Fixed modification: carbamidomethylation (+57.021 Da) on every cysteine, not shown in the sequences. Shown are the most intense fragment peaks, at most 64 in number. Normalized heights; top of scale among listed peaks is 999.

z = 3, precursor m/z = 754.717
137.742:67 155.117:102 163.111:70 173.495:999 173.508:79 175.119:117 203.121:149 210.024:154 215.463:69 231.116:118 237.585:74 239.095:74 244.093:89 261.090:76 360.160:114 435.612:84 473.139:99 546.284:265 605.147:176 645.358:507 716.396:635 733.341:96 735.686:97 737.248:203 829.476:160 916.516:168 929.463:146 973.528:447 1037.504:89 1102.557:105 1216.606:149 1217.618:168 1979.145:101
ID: VMEMLETLVNEGSLAVEELR [secure, 99%]
Modifications: none; Calculated monoisotopic mass: 2261.1283 Da; Intensity explained: 56%; Bonds covered: 11 of 19
Peaks accounted for: 716.396 is y6, 645.358 is y5, 973.528 is y9, 546.284 is y4, 1217.618 is y11+i, 916.516 is y8, 829.476 is y7, 203.121 is a2, 1216.606 is y11, 929.463 is b8-H2O, 231.116 is b2, 175.119 is y1, 360.160 is b3, 1102.557 is y10, 244.093 is int(NE), 261.090 is int(ME)

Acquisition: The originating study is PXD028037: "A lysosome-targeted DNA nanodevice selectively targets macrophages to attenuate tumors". The specimen is from Mus musculus. Digestion enzyme: trypsin. The peptide ions were fragmented by HCD; the mass spectrometer was Orbitrap Fusion Lumos.